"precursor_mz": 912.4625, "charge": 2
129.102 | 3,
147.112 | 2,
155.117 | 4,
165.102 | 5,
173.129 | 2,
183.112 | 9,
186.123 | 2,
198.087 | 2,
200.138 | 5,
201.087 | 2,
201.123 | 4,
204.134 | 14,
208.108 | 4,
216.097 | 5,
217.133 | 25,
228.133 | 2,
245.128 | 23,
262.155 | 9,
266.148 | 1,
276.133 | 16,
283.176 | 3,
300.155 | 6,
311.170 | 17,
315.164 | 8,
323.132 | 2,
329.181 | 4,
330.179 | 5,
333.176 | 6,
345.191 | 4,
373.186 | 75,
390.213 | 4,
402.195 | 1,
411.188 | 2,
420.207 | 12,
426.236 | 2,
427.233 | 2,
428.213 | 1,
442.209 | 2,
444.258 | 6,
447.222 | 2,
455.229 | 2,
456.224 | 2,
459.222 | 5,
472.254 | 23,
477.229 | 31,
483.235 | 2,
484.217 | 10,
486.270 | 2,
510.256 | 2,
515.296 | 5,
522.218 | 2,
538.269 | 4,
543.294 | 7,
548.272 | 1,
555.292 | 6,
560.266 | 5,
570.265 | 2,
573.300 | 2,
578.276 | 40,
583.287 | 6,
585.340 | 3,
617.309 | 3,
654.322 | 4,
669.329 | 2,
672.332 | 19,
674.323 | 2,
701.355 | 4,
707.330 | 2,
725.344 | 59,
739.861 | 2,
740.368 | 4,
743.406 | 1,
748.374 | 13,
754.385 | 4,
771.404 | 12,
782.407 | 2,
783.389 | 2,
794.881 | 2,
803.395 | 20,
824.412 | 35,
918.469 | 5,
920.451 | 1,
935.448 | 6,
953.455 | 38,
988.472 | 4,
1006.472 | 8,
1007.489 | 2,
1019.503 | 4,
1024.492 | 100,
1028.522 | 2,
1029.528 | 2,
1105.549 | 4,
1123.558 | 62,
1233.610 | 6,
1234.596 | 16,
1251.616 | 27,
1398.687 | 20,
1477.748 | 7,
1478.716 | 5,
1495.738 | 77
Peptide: LSQPFQVAEVFTGSEGK, confident
Modified residues: none; Calculated mass: 1822.9101 Da; Intensity explained: 85%; Specificity: one end was not made by the enzyme
Peaks accounted for: 129.102 [y1-18], 147.112 [y1], 173.129 [a2], 183.112 [b2-18], 186.123 [y2-18], 198.087 [internal SQ-18], 200.138 [internal QV-28], 201.087 [internal AE], 201.123 [b2], 204.134 [y2], 216.097 [internal SQ], 217.133 [internal PF-28], 228.133 [internal QV], 245.128 [internal PF], 276.133 [internal FQ], 300.155 [internal VAE], 311.170 [b3-18], 315.164 [y3-18], 329.181 [b3], 333.176 [y3], 373.186 [internal QPF], 402.195 [y4-18], 420.207 [y4], 426.236 [b4], 428.213 [internal QVAE], 447.222 [internal AEVF], 459.222 [y5-18], 472.254 [internal PFQV], 477.229 [y5], 543.294 [internal PFQVA], 555.292 [b5-18], 560.266 [y6-18], 573.300 [b5], 578.276 [y6], 617.309 [y12-18^2], 672.332 [internal PFQVAE], 701.355 [b6], 707.330 [y7-18], 725.344 [y7], 739.861 [y14-17^2], 748.374 [y14^2], 803.395 [y15-18^2], 824.412 [y8], 935.448 [y9-18], 953.455 [y9], 1006.472 [y10-18], 1024.492 [y10], 1105.549 [y11-18], 1123.558 [y11], 1233.610 [y12-18], 1234.596 [y12-17], 1251.616 [y12], 1398.687 [y13], 1478.716 [y14-17], 1495.738 [y14]

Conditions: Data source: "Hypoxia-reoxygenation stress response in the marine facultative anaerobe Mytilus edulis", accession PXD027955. Sample origin: Mytilus edulis. Conditions of this sample: material: digestive gland mitochondria; extract: phosphoprotein enrichment; treatment: hypoxia-reoxygenation (10 min anoxia, 15 min reoxygenation). The digesting enzyme was trypsin. Spectrometer: Q Exactive.